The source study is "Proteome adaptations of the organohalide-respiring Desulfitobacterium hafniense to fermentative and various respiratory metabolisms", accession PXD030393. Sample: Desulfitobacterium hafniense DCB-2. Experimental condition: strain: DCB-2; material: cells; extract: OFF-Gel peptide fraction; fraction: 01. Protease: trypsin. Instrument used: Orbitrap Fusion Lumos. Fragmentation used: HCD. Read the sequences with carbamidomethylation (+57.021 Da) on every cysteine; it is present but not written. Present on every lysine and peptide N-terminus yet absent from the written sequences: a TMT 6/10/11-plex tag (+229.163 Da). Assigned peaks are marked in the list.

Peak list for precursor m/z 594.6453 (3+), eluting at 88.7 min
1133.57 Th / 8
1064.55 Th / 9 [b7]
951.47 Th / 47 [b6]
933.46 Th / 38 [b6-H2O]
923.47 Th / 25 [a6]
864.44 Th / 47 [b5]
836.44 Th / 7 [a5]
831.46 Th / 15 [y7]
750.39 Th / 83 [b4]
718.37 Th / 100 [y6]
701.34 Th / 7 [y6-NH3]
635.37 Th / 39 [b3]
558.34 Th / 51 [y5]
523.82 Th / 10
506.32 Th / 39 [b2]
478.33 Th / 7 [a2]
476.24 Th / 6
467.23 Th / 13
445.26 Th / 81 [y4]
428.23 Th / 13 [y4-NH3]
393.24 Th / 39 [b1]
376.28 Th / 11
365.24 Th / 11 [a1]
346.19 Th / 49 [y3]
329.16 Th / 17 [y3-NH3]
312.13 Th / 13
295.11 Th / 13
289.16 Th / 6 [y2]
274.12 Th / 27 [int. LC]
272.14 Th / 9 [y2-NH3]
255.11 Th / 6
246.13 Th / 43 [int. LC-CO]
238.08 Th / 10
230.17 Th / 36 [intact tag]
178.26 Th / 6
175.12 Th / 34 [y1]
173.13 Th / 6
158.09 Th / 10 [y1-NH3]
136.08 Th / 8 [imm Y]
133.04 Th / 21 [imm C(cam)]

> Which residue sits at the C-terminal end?
Arginine, i.e. R.

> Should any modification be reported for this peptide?
No, nothing to report.

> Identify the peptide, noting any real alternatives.
1. YLEDNSLCIVGNR (firm)

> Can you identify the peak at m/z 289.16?
The peak at m/z 289.16 is y2: the last 2 residues (NR), charge 1+.